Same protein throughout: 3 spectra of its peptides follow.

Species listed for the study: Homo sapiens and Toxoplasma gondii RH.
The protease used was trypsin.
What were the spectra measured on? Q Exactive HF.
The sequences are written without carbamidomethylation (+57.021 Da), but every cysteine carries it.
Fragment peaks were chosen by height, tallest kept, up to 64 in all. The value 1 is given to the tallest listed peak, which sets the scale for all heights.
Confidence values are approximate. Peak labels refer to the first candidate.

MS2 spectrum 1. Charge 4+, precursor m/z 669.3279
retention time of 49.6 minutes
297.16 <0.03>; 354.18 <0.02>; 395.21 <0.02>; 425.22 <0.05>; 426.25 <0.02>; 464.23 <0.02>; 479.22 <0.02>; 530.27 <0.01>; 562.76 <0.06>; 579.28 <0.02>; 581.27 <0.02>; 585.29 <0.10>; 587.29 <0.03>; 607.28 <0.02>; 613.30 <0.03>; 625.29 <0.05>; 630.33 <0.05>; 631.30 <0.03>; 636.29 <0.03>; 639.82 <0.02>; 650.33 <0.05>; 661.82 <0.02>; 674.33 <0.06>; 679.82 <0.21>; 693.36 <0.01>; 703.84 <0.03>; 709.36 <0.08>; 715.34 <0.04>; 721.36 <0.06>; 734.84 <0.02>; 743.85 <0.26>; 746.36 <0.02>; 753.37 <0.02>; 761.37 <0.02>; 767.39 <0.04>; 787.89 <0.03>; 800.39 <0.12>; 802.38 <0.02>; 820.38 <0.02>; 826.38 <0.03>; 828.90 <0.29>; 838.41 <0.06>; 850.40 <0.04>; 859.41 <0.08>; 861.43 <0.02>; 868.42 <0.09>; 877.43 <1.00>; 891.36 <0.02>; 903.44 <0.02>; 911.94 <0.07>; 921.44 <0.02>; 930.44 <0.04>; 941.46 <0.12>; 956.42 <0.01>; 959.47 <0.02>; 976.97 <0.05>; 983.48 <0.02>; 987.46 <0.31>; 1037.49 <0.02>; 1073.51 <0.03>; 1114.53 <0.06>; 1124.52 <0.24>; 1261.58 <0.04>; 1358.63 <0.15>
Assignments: 530.27 y_6, 587.29 y_7, 674.33 y_8, 802.38 y_9, 859.41 y_10, 930.44 y_11, 987.46 y_12, 1124.52 y_13, 562.76 y_13^2+, 1261.58 y_14, 631.30 y_14^2+, 1358.63 y_15, 679.82 y_15^2+, 715.34 y_16^2+, 743.85 y_17^2+, 800.39 y_18^2+, 828.90 y_19^2+, 877.43 y_20^2+, 585.29 y_20^3+, 941.46 y_22^2+, 976.97 y_23^2+, 625.29 b_8, 850.40 b_11, 921.44 b_12, 734.84 y_17-H2O^2+, 820.38 y_19-NH3^2+, 868.42 y_20-H2O^2+, 479.22 b_6-H2O, 607.28 b_8-H2O, 903.44 b_12-H2O, 297.16 internal-PAAG, 425.22 internal-PAAGAG
Candidate: EAPAAGAGPAGAPGLGAPHHGAGQSGSGGPGR (0.99)

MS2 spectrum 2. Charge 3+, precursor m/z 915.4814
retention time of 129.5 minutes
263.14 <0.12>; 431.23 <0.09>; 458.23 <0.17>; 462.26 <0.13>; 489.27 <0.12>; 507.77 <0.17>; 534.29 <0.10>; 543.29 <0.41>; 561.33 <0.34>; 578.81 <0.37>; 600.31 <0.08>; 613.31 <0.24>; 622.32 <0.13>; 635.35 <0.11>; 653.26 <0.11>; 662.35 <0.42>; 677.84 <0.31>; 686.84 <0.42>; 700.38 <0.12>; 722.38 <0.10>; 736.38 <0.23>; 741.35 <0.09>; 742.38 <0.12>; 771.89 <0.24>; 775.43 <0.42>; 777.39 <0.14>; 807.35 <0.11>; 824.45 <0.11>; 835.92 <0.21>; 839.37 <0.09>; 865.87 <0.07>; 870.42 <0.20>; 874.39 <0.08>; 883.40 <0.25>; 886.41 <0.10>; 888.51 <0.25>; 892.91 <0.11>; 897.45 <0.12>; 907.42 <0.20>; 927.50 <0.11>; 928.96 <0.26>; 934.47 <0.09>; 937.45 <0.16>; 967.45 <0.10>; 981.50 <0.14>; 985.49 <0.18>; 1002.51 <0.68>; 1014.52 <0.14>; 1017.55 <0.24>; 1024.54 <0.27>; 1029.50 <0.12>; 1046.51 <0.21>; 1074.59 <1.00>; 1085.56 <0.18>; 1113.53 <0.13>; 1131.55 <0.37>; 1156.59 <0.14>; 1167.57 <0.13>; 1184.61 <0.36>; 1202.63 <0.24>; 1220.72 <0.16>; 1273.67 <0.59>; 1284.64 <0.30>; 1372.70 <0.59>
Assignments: 534.29 y_6, 662.35 y_8, 775.43 y_9, 888.51 y_10, 1017.55 y_11, 1074.59 y_12, 1202.63 y_13, 1273.67 y_14, 561.33 b_5, 458.23 b_8^2+, 1014.52 b_9, 507.77 b_9^2+, 1085.56 b_10, 543.29 b_10^2+, 1156.59 b_11, 578.81 b_11^2+, 622.32 b_12^2+, 1372.70 b_13, 686.84 b_13^2+, 736.38 b_14^2+, 771.89 b_15^2+, 835.92 b_16^2+, 928.96 b_18^2+, 985.49 b_19^2+, 1184.61 y_13-H2O, 742.38 y_16-H2O^2+, 897.45 b_8-H2O, 613.31 b_12-H2O^2+, 677.84 b_13-H2O^2+
Candidate: HRPVAPPCVAASEVAQGEILGATGGATK (0.99)

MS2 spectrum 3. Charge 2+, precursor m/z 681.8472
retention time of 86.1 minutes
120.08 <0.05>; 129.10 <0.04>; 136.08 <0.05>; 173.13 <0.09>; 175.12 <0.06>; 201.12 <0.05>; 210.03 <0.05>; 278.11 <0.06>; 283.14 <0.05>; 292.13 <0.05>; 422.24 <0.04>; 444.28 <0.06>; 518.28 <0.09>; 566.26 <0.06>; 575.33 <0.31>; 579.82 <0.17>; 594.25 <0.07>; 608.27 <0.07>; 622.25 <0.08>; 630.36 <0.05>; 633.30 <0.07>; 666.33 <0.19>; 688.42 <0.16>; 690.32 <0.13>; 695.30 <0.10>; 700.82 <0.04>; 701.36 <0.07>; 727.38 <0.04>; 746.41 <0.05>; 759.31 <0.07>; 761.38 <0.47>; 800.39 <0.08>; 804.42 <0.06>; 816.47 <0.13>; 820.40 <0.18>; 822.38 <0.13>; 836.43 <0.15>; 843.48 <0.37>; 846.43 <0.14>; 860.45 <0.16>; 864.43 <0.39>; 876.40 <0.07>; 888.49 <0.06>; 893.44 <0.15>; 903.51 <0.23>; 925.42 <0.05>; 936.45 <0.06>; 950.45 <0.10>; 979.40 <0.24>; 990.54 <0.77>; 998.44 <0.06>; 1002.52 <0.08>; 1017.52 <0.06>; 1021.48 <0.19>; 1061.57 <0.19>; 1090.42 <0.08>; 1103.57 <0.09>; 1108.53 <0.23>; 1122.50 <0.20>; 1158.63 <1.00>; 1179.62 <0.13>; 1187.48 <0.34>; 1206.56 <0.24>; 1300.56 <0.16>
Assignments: 175.12 y_1, 575.33 y_5, 688.42 y_6, 816.47 y_7, 903.51 y_8, 990.54 y_9, 1061.57 y_10, 1158.63 y_11, 579.82 y_11^2+, 925.42 b_10-NH3, 120.08 F immonium
Candidate: GM(ox)PASSQLPGVFR (0.99)

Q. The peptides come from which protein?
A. GYF domain-containing protein (BN1205_105560, B9QRA2, Toxoplasma gondii).